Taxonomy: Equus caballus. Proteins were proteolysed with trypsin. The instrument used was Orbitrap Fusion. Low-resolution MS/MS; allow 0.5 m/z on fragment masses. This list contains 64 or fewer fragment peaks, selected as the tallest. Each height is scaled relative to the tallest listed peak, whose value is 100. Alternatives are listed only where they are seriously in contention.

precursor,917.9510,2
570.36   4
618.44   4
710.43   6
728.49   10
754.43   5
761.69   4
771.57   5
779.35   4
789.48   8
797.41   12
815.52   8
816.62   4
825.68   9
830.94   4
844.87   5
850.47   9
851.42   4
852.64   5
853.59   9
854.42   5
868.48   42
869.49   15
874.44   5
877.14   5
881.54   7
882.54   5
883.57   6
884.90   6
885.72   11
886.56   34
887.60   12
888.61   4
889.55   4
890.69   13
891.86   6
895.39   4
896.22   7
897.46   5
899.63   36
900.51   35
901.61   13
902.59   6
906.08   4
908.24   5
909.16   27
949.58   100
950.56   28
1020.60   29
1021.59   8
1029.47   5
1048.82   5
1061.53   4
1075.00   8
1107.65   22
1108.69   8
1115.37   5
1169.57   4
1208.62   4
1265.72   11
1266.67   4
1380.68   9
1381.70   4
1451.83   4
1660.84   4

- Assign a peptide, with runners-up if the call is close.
  ALQAADGTSAPSM[Oxidation]TSAALR
Certainty: very high
Runners-up: none close

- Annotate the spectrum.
  570.36	b6+
618.44	y6+
710.43	b8-H2O+
728.49	b8+
797.41	b9-H2O+
815.52	b9+
816.62	b9+ isotope
852.64	y8+
868.48	b10-H2O+
886.56	b10+
887.60	b10+ isotope
909.16	prec-H2O++
949.58	y9+
950.56	y9+ isotope
1020.60	y10+
1021.59	y10+ isotope
1107.65	y11+
1108.69	y11+ isotope
1208.62	y12+
1265.72	y13+
1266.67	y13+ isotope
1380.68	y14+
1381.70	y14+ isotope
1451.83	y15+
1660.84	b18+

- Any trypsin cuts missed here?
  It has none.

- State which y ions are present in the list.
  y6, y8, y9, y10, y11, y12, y13, y14 and y15.

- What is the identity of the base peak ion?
  At m/z 949.58 the ion is y9+, which denotes the last 9 residues (PSMTSAALR), charge 1+.

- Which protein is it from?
  NADP-dependent oxidoreductase domain-containing protein (F7C0U4), residues 326 to 344; the same sequence is also encoded elsewhere (other genes: 3).